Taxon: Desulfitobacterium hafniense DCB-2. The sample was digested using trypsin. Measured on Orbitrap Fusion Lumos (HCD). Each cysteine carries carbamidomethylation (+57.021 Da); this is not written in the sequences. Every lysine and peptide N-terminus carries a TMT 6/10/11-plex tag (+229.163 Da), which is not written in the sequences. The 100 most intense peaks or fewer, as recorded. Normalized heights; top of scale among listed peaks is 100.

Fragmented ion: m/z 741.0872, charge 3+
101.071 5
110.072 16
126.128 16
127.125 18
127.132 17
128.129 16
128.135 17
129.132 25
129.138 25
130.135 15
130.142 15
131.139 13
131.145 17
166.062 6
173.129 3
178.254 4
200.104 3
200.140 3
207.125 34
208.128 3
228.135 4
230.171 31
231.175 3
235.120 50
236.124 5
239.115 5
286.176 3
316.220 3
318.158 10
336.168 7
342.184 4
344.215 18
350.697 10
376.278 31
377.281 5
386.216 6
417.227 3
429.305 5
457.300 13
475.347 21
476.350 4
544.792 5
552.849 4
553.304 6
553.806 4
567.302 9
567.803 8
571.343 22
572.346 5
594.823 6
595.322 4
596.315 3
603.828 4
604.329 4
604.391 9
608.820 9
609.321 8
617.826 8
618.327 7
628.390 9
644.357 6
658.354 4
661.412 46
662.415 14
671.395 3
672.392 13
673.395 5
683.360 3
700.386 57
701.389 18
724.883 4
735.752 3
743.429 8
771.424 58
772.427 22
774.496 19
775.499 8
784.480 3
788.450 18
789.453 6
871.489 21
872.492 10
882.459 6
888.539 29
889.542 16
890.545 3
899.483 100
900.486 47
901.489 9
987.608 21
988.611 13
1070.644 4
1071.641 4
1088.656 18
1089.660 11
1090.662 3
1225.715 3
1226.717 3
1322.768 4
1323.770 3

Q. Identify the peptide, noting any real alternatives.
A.
1) NLNEAQPHTVNLGEVK, high, 99%

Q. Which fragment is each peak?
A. {"101.071": "imm Q", "110.072": "imm H", "126.128": "tag reporter", "127.125": "tag reporter", "127.132": "tag reporter", "128.129": "tag reporter", "128.135": "tag reporter", "129.132": "tag reporter", "129.138": "tag reporter", "130.135": "tag reporter", "130.142": "tag reporter", "131.139": "tag reporter", "131.145": "tag reporter", "200.104": "int. AQ", "200.140": "int. LN-CO", "207.125": "int. PH-CO", "208.128": "int. PH-CO iso1", "228.135": "int. LN", "230.171": "intact tag", "231.175": "intact tag iso1", "235.120": "int. PH", "236.124": "int. PH iso1", "239.115": "int. HT", "316.220": "a1", "318.158": "int. PHT-H2O", "336.168": "int. PHT", "344.215": "b1", "376.278": "y1", "377.281": "y1 iso1", "429.305": "a2", "457.300": "b2", "475.347": "y2", "476.350": "y2 iso1", "567.302": "b8++", "567.803": "b8++ iso1", "571.343": "b3", "572.346": "b3 iso1", "604.391": "y3", "608.820": "b9-H2O++", "609.321": "b9-H2O++ iso1", "617.826": "b9++", "618.327": "b9++ iso1", "658.354": "b10-H2O++", "661.412": "y4", "662.415": "y4 iso1", "672.392": "a4", "673.395": "a4 iso1", "683.360": "b4-NH3", "700.386": "b4", "701.389": "b4 iso1", "743.429": "a5", "771.424": "b5", "772.427": "b5 iso1", "774.496": "y5", "775.499": "y5 iso1", "871.489": "a6", "872.492": "a6 iso1", "882.459": "b6-NH3", "888.539": "y6", "889.542": "y6 iso1", "890.545": "y6 iso2", "899.483": "b6", "900.486": "b6 iso1", "901.489": "b6 iso2", "987.608": "y7", "988.611": "y7 iso1", "1070.644": "y8-H2O", "1071.641": "y8-H2O iso1", "1088.656": "y8", "1089.660": "y8 iso1", "1090.662": "y8 iso2", "1225.715": "y9", "1226.717": "y9 iso1", "1322.768": "y10", "1323.770": "y10 iso1"}